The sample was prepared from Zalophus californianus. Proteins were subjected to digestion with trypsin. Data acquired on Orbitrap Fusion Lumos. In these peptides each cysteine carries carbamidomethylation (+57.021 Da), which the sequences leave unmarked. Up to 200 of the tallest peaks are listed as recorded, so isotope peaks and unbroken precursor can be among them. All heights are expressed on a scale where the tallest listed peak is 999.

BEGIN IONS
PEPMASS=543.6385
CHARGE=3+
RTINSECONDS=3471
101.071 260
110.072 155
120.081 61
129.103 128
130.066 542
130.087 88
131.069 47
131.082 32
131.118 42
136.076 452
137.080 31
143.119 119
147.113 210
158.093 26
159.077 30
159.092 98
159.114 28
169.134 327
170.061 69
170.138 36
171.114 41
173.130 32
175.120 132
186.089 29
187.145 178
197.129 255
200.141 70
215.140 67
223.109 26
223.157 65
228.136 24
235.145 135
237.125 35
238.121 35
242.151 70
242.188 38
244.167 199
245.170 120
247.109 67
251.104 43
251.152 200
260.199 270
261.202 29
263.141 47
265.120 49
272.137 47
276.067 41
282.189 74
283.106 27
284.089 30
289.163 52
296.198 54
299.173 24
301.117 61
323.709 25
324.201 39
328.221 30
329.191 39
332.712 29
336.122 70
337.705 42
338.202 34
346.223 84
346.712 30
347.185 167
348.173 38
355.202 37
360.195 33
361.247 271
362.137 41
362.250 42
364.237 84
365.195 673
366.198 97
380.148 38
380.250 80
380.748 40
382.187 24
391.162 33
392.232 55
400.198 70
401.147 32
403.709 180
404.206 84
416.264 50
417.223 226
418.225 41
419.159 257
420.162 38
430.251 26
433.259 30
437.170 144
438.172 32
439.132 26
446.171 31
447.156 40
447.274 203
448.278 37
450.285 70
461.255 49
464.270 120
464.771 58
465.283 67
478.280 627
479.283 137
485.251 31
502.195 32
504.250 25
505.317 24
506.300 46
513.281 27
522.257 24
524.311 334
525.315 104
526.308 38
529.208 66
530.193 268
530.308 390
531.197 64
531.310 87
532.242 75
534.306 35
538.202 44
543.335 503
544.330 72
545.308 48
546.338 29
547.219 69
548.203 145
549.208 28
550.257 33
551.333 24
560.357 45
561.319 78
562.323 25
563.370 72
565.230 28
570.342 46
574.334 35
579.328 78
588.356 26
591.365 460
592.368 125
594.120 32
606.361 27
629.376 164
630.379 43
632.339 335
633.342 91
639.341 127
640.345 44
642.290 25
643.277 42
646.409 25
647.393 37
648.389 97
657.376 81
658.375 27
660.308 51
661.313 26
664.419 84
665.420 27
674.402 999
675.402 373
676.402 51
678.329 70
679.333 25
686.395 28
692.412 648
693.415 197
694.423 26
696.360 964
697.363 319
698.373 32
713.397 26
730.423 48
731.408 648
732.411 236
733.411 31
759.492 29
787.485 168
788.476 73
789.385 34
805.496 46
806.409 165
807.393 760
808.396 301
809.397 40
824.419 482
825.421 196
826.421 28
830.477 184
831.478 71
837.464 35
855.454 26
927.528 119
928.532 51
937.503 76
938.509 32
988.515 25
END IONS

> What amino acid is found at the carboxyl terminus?
Lysine (K).

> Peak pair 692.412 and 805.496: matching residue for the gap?
A residue mass of 113.084, that of leucine or isoleucine (L/I), matches the observed gap of 113.084.

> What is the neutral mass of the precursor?
M = (m/z − 1.00728) × 3 = 1627.894 Da.

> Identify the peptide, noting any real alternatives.
NLHLLTIQGDYTLK
Reliability: secure, 99%

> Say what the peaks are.
imm Q: 101.071
imm H: 110.072
y1-H2O: 129.103
y1-NH3: 130.087
imm Y: 136.076
imm Y isotope: 137.080
y1: 147.113
internal-QG-CO: 158.093
internal-QG: 186.089
internal-LT-CO: 187.145
internal-LT-H2O: 197.129
a2: 200.141
internal-LT: 215.140
internal-LH-CO: 223.157
b2: 228.136
internal-YT-CO: 237.125
internal-IQ: 242.151
y2-H2O: 242.188
internal-YT-H2O: 247.109
internal-LH: 251.152
y2: 260.199
y2 isotope: 261.202
internal-YT: 265.120
internal-IQG: 299.173
internal-QGD: 301.117
internal-GDY: 336.122
b6-H2O++: 337.705
b6++: 346.712
b3-H2O: 347.185
y3: 361.247
internal-DYT-H2O: 362.137
y3 isotope: 362.250
internal-LHL: 364.237
b3: 365.195
b3 isotope: 366.198
internal-DYT: 380.148
y7-H2O++: 403.709
internal-GDYT: 437.170
internal-GDYT isotope: 438.172
a4: 450.285
b4-NH3: 461.255
internal-HLLT: 465.283
b4: 478.280
b4 isotope: 479.283
y4-H2O: 506.300
y4: 524.311
y4 isotope: 525.315
a5: 563.370
b5-NH3: 574.334
b5: 591.365
b5 isotope: 592.368
y5: 639.341
y5 isotope: 640.345
a6: 664.419
a6 isotope: 665.420
b6-H2O: 674.402
b6-H2O isotope: 675.402
b6-H2O 2nd isotope: 676.402
b6: 692.412
b6 isotope: 693.415
b6 2nd isotope: 694.423
y6: 696.360
y6 isotope: 697.363
y6 2nd isotope: 698.373
b7-H2O: 787.485
b7-NH3: 788.476
b7: 805.496
y7-H2O: 806.409
y7-NH3: 807.393
y7-NH3 isotope: 808.396
y7-NH3 2nd isotope: 809.397
y7: 824.419
y7 isotope: 825.421
y7 2nd isotope: 826.421
y8: 937.503
y8 isotope: 938.509

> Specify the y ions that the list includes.
y1, y2, y3, y4, y5, y6, y7 and y8.

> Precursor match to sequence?
The theoretical m/z is 543.6384, which gives an error of +0.2 ppm.